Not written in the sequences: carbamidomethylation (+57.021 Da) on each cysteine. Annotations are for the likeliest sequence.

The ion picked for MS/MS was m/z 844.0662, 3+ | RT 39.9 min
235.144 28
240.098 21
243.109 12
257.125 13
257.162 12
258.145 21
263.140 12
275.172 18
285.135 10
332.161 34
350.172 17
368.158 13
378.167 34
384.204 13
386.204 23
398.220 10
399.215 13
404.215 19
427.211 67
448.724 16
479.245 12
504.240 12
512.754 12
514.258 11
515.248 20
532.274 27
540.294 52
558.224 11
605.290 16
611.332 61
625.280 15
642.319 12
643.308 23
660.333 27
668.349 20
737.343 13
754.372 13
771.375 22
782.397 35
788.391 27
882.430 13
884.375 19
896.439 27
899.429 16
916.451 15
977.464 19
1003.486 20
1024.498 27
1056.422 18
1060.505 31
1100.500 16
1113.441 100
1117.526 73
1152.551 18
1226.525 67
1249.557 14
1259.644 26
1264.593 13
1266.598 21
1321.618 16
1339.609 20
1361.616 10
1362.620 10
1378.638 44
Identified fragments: y2 +QK at 275.172 | y3 +E at 404.215 | y4 +Q at 532.274 | y5 +Q at 660.333 | y6 +Q at 788.391 | y7 +Q at 916.451 | y8 +S at 1003.486 | y9 +G at 1060.505 | y10 +G at 1117.526 | y11 +F at 1264.593 | y12 +G at 1321.618 | y13 +G at 1378.638 | b3 +[Carbamyl]-VFH at 427.211 | b4 +L at 540.294 | b5 +A at 611.332 | b6 +G at 668.349 | b7 +N at 782.397 | b8 +N at 896.439 | b8++ at 448.724 | b9 +Q at 1024.498 | b9++ at 512.754 | b10 +Q at 1152.551 | b11++ +G at 605.290 | b12 +G at 1266.598 | y2-H2O at 257.162 | y2-NH3 at 258.145 | y3-H2O at 386.204 | y4-H2O at 514.258 | y4-NH3 at 515.248 | y5-H2O at 642.319 | y5-NH3 at 643.308 | y7-NH3 at 899.429 | y10-NH3 at 1100.500 | y13-NH3 at 1361.616 | b9-NH3++ at 504.240 | a3 at 399.215 | internal NQ at 243.109 | internal QQ at 257.125 | internal FH at 285.135 | internal FHL at 398.220 | y13-NH3 isotope at 1362.620
Peptide call: [Carbamyl]-VFHLAGNNQQGGFGGSQQQQEQK (90%)
Modified residues: carbamylation on the N-terminus
Elemental formula: C106H160N36O37
Calculated monoisotopic mass: 2529.1745 Da
Precursor error: +0.9 ppm
Matched intensity: 63%
Precursor neutral mass: 2529.177 Da

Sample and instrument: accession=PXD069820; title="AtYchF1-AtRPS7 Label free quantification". The material is from Arabidopsis thaliana. The sample: material: whole seedlings; time: 11 days old. Enzymatic digestion was performed using trypsin. Recorded with HCD fragmentation (instrument: Orbitrap Fusion Lumos).